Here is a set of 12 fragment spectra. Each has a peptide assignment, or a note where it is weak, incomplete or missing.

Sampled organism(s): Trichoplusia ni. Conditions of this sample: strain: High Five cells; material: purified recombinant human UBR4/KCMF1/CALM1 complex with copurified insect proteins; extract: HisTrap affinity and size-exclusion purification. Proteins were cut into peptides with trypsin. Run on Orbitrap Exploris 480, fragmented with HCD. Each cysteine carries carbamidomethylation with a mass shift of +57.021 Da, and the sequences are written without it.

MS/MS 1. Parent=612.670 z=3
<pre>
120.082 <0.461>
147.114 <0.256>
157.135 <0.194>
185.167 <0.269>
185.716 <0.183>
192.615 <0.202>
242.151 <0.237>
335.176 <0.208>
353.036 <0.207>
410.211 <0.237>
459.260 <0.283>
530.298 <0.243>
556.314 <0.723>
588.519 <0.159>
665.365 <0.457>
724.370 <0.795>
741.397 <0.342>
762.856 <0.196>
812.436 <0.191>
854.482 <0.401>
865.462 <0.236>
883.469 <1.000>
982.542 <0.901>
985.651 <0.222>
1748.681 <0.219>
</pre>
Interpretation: LALTHEFAVIQGPPGTGK
How sure: 90%
Alternative assignments: none
Fragment ions:
| m/z | ion |
|---|---|
| 883.469 | b8 |
| 982.542 | b9 |
| 724.370 | y8-NH3 |
| 556.314 | y6 |
| 120.082 | immonium F |
| 665.365 | b6 |
| 854.482 | y9 |
| 741.397 | y8 |
| 459.260 | y5 |
| 147.114 | y1 |
| 242.151 | int(IQ) |
| 865.462 | b8-H2O |
| 157.135 | a2 |
| 812.436 | b7 |

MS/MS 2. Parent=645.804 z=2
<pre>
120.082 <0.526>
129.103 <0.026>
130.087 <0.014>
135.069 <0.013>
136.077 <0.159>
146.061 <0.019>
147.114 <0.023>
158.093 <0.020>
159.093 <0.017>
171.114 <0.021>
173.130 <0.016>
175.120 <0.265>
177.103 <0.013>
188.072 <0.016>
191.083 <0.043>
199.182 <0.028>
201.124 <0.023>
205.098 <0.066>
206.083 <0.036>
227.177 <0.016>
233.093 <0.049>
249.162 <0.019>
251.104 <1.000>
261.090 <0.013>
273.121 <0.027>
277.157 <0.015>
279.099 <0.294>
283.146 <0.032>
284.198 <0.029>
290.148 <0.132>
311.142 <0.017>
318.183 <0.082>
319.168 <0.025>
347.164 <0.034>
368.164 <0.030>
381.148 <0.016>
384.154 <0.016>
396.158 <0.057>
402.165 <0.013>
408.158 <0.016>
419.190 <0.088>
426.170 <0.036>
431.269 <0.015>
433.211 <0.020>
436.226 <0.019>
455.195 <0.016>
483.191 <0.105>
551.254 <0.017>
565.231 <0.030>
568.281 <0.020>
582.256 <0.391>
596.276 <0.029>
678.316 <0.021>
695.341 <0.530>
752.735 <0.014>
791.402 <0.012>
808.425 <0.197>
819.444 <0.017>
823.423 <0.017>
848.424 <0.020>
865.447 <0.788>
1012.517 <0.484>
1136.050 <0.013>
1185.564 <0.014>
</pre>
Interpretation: DYFGLLYEDR
How sure: 99%
Alternative assignments: none
Fragment ions:
| m/z | ion |
|---|---|
| 251.104 | a2 |
| 865.447 | y7 |
| 695.341 | y5 |
| 120.082 | immonium F |
| 1012.517 | y8 |
| 582.256 | y4 |
| 279.099 | b2 |
| 175.120 | y1 |
| 808.425 | y6 |
| 136.077 | immonium Y |
| 290.148 | y2 |
| 483.191 | b4 |
| 419.190 | y3 |
| 318.183 | int(FGL) |
| 205.098 | int(FG) |
| 426.170 | b3 |
| 283.146 | int(YF-CO) |
| 565.231 | y4-NH3 |
| 368.164 | int(YFG) |
| 284.198 | int(GLL) |
| 596.276 | b5 |
| 199.182 | int(LL-CO) |
| 273.121 | y2-NH3 |
| 171.114 | int(GL) |
| 678.316 | y5-NH3 |
| 848.424 | y7-NH3 |
| 158.093 | y1-NH3 |
| 568.281 | a5 |
| 249.162 | int(LY-CO) |
| 311.142 | int(YF) |
| 455.195 | a4 |
| 408.158 | b3-H2O |
| 227.177 | int(LL) |
| 277.157 | int(LY) |
| 431.269 | int(FGLL) |
| 402.165 | y3-NH3 |
| 177.103 | int(FG-CO) |
| 261.090 | b2-H2O |
| 791.402 | y6-NH3 |

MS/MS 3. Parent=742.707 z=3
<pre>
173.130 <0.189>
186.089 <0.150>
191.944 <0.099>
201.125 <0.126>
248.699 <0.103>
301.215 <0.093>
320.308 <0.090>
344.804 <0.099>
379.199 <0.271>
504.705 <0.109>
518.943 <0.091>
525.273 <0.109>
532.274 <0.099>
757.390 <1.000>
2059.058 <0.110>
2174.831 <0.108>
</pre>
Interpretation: SLTGEAWSPLEGQLPQDLER
How sure: 60%
Alternative assignments: none
Fragment ions:
| m/z | ion |
|---|---|
| 757.390 | y6 |
| 379.199 | y6++ |
| 173.130 | a2 |
| 186.089 | int(GQ) |
| 201.125 | b2 |
| 532.274 | y4 |

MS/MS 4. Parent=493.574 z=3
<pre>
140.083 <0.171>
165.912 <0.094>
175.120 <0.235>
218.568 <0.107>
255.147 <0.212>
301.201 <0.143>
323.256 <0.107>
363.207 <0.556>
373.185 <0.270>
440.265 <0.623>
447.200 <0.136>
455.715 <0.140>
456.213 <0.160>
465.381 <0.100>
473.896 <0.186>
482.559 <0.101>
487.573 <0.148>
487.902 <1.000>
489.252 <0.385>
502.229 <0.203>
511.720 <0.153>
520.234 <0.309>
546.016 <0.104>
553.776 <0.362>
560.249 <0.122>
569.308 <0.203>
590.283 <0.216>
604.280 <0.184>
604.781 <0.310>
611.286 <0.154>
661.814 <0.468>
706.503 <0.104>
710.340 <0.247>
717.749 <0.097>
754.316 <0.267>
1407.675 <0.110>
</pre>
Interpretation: RTDEHDREPAPR
How sure: 99%
Alternative assignments: none
Fragment ions:
| m/z | ion |
|---|---|
| 487.902 | prec-NH3+++ |
| 440.265 | y4 |
| 363.207 | y6++ |
| 661.814 | y11++ |
| 489.252 | y8++ |
| 553.776 | y9++ |
| 520.234 | b8++ |
| 373.185 | b3 |
| 754.316 | b6 |
| 175.120 | y1 |
| 255.147 | y2-NH3 |
| 502.229 | b4 |
| 569.308 | y5 |
| 604.280 | b10++ |
| 456.213 | b7++ iso1 |
| 611.286 | y10++ |
| 511.720 | b8-NH3++ |
| 487.573 | prec-H2O+++ |
| 455.715 | b7++ |
| 447.200 | b7-NH3++ |
| 560.249 | b9-NH3++ |

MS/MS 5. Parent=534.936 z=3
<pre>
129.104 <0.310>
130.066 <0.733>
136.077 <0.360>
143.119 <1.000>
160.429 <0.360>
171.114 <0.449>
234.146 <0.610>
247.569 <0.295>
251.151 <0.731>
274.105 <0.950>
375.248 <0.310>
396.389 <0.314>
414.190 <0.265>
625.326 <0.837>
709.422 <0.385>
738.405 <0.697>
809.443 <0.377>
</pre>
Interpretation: LHNWDQALDLYSK
How sure: 90%
Alternative assignments: none
Fragment ions:
| m/z | ion |
|---|---|
| 625.326 | y5 |
| 251.151 | b2 |
| 738.405 | y6 |
| 234.146 | y2 |
| 809.443 | y7 |
| 136.077 | immonium Y |
| 129.104 | y1-H2O |

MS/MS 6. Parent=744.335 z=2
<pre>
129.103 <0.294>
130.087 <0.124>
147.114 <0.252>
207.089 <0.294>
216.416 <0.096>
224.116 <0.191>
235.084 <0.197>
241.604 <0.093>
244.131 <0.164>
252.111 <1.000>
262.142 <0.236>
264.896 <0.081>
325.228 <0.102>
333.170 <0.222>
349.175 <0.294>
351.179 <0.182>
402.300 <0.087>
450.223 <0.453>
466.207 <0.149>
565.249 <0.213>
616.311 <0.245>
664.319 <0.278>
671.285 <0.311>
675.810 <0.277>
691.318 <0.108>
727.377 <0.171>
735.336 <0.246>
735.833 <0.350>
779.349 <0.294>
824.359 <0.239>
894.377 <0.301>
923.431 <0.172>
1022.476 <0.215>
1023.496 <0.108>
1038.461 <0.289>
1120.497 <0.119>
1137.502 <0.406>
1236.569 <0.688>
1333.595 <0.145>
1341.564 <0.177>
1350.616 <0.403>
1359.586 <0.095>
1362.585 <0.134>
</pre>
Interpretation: HNVDKDDVDTSDK
How sure: 99%
Alternative assignments: none
Fragment ions:
| m/z | ion |
|---|---|
| 252.111 | b2 |
| 1236.569 | y11 |
| 450.223 | y4 |
| 1137.502 | y10 |
| 1350.616 | y12 |
| 735.833 | prec-NH3++ |
| 671.285 | b12++ |
| 894.377 | y8 |
| 779.349 | y7 |
| 129.103 | y1-H2O |
| 349.175 | y3 |
| 1038.461 | b9 |
| 664.319 | y6 |
| 675.810 | y12++ |
| 147.114 | y1 |
| 735.336 | prec-H2O++ |
| 824.359 | b7 |
| 262.142 | y2 |
| 333.170 | b3-H2O |
| 1022.476 | y9 |
| 565.249 | y5 |
| 235.084 | b2-NH3 |
| 224.116 | a2 |
| 351.179 | b3 |
| 1341.564 | b12 |
| 923.431 | b8 |
| 244.131 | y2-H2O |
| 466.207 | b4 |
| 1333.595 | y12-NH3 |
| 130.087 | y1-NH3 |
| 691.318 | b6-H2O |

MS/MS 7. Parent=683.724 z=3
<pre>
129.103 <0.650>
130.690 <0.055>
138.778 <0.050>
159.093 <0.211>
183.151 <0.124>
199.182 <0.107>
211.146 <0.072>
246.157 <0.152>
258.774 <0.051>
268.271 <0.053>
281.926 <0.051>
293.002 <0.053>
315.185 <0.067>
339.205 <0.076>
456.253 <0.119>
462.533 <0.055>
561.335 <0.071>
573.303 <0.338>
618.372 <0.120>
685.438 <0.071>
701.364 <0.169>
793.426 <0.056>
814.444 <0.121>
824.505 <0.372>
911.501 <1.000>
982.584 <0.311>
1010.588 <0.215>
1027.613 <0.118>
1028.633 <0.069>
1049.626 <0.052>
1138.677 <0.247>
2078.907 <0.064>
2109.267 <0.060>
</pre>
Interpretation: LIIRDVNWKPLQPTEAR
How sure: 90%
Alternative assignments: none
Fragment ions:
| m/z | ion |
|---|---|
| 911.501 | y8 |
| 824.505 | b7 |
| 573.303 | y5 |
| 982.584 | a8 |
| 1138.677 | b9 |
| 1010.588 | b8 |
| 159.093 | immonium W |
| 701.364 | y6 |
| 246.157 | y2 |
| 183.151 | int(PL-CO) |
| 814.444 | y7 |
| 618.372 | b10++ |
| 456.253 | y8++ |
| 199.182 | a2 |
| 339.205 | int(PLQ) |
| 211.146 | int(PL) |
| 561.335 | b9-NH3++ |
| 315.185 | int(WK) |

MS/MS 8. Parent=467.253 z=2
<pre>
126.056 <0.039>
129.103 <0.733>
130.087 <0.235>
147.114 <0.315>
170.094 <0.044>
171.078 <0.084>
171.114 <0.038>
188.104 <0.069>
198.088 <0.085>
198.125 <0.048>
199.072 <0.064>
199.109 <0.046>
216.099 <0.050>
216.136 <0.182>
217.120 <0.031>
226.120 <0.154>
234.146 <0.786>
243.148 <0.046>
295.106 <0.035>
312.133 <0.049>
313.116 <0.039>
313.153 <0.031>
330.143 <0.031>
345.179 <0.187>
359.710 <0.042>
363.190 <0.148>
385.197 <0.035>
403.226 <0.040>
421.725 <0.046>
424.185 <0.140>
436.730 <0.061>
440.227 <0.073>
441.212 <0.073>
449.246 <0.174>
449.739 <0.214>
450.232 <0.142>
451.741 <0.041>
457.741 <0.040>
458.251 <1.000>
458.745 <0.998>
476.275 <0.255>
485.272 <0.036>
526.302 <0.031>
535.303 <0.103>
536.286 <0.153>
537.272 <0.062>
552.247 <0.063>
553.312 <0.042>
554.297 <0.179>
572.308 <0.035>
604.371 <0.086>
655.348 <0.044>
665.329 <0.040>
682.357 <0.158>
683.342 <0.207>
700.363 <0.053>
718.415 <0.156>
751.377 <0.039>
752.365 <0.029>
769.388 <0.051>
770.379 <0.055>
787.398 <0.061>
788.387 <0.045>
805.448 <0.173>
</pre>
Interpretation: QSNKLESK
How sure: 99%
Alternative assignments: none
Fragment ions:
| m/z | ion |
|---|---|
| 458.251 | prec-H2O++ |
| 458.745 | prec-NH3++ |
| 234.146 | y2 |
| 129.103 | y1-H2O |
| 147.114 | y1 |
| 476.275 | y4 |
| 130.087 | y1-NH3 |
| 683.342 | b6-NH3 |
| 345.179 | y3-H2O |
| 216.136 | y2-H2O |
| 554.297 | b5-NH3 |
| 805.448 | y7 |
| 682.357 | b6-H2O |
| 718.415 | y6 |
| 363.190 | y3 |
| 604.371 | y5 |
| 198.088 | b2-H2O |
| 441.212 | b4-NH3 |
| 440.227 | b4-H2O |
| 188.104 | a2 |
| 199.072 | b2-NH3 |
| 787.398 | b7 |
| 770.379 | b7-NH3 |
| 700.363 | b6 |
| 769.388 | b7-H2O |
| 216.099 | b2 |
| 312.133 | b3-H2O |
| 243.148 | int(NK) |
| 359.710 | y6++ |
| 553.312 | b5-H2O |
| 403.226 | y7++ |
| 313.116 | b3-NH3 |
| 485.272 | int(NKLE) |
| 385.197 | b7-H2O++ |
| 217.120 | y2-NH3 |
| 330.143 | b3 |

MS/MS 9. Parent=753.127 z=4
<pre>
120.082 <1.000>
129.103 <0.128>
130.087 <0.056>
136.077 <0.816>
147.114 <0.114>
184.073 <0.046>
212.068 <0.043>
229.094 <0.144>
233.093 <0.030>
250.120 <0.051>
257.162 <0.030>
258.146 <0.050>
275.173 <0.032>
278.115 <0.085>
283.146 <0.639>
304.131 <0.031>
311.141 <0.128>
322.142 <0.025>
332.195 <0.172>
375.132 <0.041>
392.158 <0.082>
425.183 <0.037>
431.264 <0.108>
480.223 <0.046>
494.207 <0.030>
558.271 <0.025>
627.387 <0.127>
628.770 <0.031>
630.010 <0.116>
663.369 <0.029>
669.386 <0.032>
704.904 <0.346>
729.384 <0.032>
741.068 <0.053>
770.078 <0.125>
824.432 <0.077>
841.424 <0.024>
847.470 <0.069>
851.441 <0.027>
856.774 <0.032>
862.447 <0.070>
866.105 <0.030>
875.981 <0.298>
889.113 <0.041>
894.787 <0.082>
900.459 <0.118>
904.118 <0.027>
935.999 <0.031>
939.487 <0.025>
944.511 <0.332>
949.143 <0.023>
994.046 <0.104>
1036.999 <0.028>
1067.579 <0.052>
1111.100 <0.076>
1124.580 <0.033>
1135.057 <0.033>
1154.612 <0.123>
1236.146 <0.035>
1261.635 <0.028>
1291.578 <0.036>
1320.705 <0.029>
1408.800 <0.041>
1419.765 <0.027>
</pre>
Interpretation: FYNNYSSFVHGGLDAPNRETLPVVGQK
How sure: 99%
Alternative assignments: none
Fragment ions:
| m/z | ion |
|---|---|
| 120.082 | immonium F |
| 136.077 | immonium Y |
| 283.146 | a2 |
| 704.904 | y13++ |
| 944.511 | y18++ |
| 875.981 | y17++ |
| 332.195 | y3 |
| 229.094 | int(NN) |
| 129.103 | y1-H2O |
| 311.141 | b2 |
| 627.387 | y6 |
| 770.078 | y22+++ |
| 1154.612 | y22++ |
| 900.459 | y25+++ |
| 630.010 | y18+++ |
| 147.114 | y1 |
| 431.264 | y4 |
| 994.046 | y19++ |
| 278.115 | int(YN) |
| 392.158 | int(YNN) |
| 824.432 | y23+++ |
| 1111.100 | y21++ |
| 862.447 | y24+++ |
| 847.470 | y16++ |
| 130.087 | y1-NH3 |
| 741.068 | y21+++ |
| 1067.579 | y20++ |
| 250.120 | int(YN-CO) |
| 258.146 | y2-NH3 |
| 1408.800 | y13 |
| 425.183 | b3 |
| 1236.146 | y23++ |
| 275.173 | y2 |
| 669.386 | y12++ |
| 935.999 | y18-NH3++ |
| 304.131 | int(SSF-H2O) |
| 257.162 | y2-H2O |
| 322.142 | int(SSF) |

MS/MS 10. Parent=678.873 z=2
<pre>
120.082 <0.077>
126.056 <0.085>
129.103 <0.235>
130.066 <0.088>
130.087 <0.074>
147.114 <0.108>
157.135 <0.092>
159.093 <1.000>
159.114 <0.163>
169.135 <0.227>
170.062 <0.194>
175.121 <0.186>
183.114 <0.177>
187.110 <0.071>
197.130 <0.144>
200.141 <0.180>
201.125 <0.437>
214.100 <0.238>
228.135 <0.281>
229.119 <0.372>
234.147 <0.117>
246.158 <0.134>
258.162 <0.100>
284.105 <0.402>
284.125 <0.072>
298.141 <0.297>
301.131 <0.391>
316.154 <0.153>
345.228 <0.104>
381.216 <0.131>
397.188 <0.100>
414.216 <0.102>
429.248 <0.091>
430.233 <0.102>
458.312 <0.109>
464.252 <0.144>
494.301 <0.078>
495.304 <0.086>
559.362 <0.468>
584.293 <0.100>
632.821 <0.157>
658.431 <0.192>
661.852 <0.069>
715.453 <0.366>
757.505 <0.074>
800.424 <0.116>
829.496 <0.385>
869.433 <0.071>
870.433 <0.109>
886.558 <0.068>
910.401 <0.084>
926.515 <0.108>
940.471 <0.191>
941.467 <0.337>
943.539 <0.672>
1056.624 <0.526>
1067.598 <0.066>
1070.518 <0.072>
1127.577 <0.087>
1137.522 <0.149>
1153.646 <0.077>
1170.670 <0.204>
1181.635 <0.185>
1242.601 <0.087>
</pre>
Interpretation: WNLNNGVTLVAR
How sure: 99%
Alternative assignments: none
Fragment ions:
| m/z | ion |
|---|---|
| 159.093 | immonium W |
| 943.539 | y9 |
| 1056.624 | y10 |
| 559.362 | y5 |
| 201.125 | int(VT) |
| 284.105 | b2-NH3 |
| 301.131 | b2 |
| 829.496 | y8 |
| 715.453 | y7 |
| 228.135 | int(NL) |
| 1170.670 | y11 |
| 658.431 | y6 |
| 175.121 | y1 |
| 200.141 | int(NL-CO) |
| 183.114 | int(VT-H2O) |
| 246.158 | y2 |
| 458.312 | y4 |
| 926.515 | y9-NH3 |
| 345.228 | y3 |
| 414.216 | b3 |
| 397.188 | b3-NH3 |
| 1153.646 | y11-NH3 |

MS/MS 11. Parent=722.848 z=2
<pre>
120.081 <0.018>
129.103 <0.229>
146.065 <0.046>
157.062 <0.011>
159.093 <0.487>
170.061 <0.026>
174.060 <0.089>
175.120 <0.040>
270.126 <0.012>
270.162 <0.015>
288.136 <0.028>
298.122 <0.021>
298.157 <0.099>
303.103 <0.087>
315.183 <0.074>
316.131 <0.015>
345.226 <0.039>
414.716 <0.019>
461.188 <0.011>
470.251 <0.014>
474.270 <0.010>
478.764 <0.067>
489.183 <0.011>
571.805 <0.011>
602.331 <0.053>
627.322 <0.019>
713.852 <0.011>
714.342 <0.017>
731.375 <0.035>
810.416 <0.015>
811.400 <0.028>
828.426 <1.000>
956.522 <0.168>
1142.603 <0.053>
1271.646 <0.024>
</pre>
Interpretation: (+42.01)-MEWKPEQEGLR
How sure: 99%
Alternative assignments: none
Fragment ions:
| m/z | ion |
|---|---|
| 828.426 | y7 |
| 159.093 | immonium W |
| 956.522 | y8 |
| 174.060 | b1 |
| 303.103 | b2 |
| 315.183 | int(WK) |
| 478.764 | y8++ |
| 602.331 | y5 |
| 1142.603 | y9 |
| 146.065 | a1 |
| 175.120 | y1 |
| 345.226 | y3 |
| 731.375 | y6 |
| 288.136 | int(EW-CO) |
| 811.400 | y7-NH3 |
| 1271.646 | y10 |
| 298.122 | int(EW-H2O) |
| 627.322 | y10-H2O++ |
| 414.716 | y7++ |
| 810.416 | y7-H2O |
| 316.131 | int(EW) |
| 470.251 | y8-NH3++ |
| 461.188 | a3 |
| 571.805 | y9++ |
| 489.183 | b3 |
| 713.852 | prec-H2O++ |
| 474.270 | y4 |

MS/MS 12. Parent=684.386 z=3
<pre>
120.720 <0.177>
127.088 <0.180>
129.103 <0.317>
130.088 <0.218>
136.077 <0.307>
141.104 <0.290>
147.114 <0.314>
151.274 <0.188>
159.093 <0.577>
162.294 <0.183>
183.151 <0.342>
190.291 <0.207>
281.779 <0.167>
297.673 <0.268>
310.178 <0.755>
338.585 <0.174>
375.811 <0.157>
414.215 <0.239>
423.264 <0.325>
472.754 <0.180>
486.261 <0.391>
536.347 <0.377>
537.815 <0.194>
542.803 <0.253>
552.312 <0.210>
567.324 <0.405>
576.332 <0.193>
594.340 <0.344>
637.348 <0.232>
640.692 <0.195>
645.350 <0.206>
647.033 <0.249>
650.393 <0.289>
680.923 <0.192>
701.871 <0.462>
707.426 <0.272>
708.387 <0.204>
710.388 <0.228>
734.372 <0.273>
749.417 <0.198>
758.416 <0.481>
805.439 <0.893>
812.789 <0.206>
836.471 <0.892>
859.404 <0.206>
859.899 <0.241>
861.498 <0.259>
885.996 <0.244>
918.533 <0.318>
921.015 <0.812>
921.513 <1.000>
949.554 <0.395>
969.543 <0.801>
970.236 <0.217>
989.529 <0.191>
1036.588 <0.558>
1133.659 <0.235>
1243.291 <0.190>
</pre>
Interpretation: LPAARPTPGGPSLWNLLYK
How sure: 99%
Alternative assignments: none
Fragment ions:
| m/z | ion |
|---|---|
| 921.513 | y17++ iso1 |
| 836.471 | y6 |
| 921.015 | y17++ |
| 969.543 | y18++ |
| 310.178 | y2 |
| 159.093 | immonium W |
| 1036.588 | y8 |
| 758.416 | b15++ |
| 567.324 | y9++ |
| 949.554 | y7 |
| 536.347 | y4 |
| 594.340 | int(PAARPT) |
| 183.151 | a2 |
| 423.264 | y3 |
| 918.533 | b10 |
| 129.103 | y1-H2O |
| 147.114 | y1 |
| 136.077 | immonium Y |
| 650.393 | y5 |
| 707.426 | b7 |
| 861.498 | b9 |
| 542.803 | b12-H2O++ |
| 414.215 | int(LWN) |
| 1133.659 | y9 |
| 130.088 | y1-NH3 |
| 749.417 | b15-H2O++ |